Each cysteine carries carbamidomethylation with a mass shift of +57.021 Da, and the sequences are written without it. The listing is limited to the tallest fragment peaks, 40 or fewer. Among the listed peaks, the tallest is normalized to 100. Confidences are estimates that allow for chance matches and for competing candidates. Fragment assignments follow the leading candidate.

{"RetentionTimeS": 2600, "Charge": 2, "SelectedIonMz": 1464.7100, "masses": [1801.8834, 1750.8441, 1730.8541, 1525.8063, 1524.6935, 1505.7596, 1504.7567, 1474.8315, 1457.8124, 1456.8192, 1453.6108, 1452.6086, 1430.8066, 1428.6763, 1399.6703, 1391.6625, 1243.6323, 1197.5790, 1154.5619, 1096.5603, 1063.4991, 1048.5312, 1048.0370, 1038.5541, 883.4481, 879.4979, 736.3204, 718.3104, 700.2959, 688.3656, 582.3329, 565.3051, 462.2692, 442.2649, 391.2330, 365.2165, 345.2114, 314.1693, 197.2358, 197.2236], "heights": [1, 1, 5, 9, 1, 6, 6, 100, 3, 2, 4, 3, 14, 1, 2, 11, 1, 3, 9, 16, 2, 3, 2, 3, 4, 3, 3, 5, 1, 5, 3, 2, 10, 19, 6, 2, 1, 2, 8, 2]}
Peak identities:
y4: 442.2649
y22^2: 1096.5603
internal-PPPVA: 462.2692
y11: 1154.5619
y15 13C: 1505.7596
y15: 1504.7567
internal-PPPV: 391.2330
y17: 1730.8541
b8-H2O: 718.3104
y8: 883.4481
y21^2 13C: 1048.5312
b8: 736.3204
b13: 1197.5790
internal-PPVA: 365.2165
y21^2: 1048.0370
y3: 345.2114
y18: 1801.8834
Suggested sequence: YGGSVGSQPPPVAPEPGPVPSSPSQEPPTK picked at isotope +1
Conf.: 0.90
Also possible: -
Modifications: none
Organism: Homo sapiens
Observed mass: 2927.405 Da (M+1 peak)
Residues whose order the peaks leave open: Y1-Q8, P10-V12, P14-E15, P16-V19, P20-S22, P23-E26, P28-K30

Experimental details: Species sampled: Homo sapiens. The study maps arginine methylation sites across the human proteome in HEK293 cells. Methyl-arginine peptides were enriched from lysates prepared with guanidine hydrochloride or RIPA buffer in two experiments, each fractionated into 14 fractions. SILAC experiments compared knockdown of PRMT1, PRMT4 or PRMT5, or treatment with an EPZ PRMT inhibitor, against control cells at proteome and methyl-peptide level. Recorded for this sample: strain: HEK293; material: cells; extract: total proteome; method: SILAC labelling; fraction: 07. The protein sample was treated with trypsin for digestion. Peptide fragmentation: HCD.